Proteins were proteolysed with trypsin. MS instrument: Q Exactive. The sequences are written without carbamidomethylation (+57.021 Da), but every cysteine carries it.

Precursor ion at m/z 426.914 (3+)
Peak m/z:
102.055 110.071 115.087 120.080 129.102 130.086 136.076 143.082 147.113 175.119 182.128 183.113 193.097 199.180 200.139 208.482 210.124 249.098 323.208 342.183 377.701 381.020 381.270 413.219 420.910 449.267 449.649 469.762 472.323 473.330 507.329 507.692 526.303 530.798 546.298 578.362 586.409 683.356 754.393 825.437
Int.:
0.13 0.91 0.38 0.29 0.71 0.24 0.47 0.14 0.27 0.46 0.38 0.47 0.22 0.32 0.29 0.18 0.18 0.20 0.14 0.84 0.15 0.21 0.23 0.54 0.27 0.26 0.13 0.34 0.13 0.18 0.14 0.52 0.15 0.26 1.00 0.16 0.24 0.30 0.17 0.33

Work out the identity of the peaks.
110.071 (imm(H)); 115.087 (AA-CO internal); 143.082 (AA internal); 175.119 (y1); 200.139 (a2); 210.124 (b2-H2O); 323.208 (b3-H2O); 342.183 (y6 2+); 377.701 (y7 2+); 413.219 (y8 2+); 420.910 (prec-H2O 3+); 469.762 (y9 2+); 507.329 (b5-H2O); 526.303 (y10 2+); 546.298 (y5); 578.362 (b6-H2O); 683.356 (y6); 754.393 (y7); 825.437 (y8)

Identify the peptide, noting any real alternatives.
  QVLIAAHGNSLR | almost certain, 99%

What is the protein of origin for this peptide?
2,3-bisphosphoglycerate-dependent phosphoglycerate mutase (gpmA, A0A0J5WZM1, Burkholderia cepacia), residues 176 to 187; the same sequence is also encoded elsewhere (other genes: 1).

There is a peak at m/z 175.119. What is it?
m/z 175.119 is labelled y1, which refers to the last residue (R), charge 1+.

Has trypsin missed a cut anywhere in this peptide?
None present.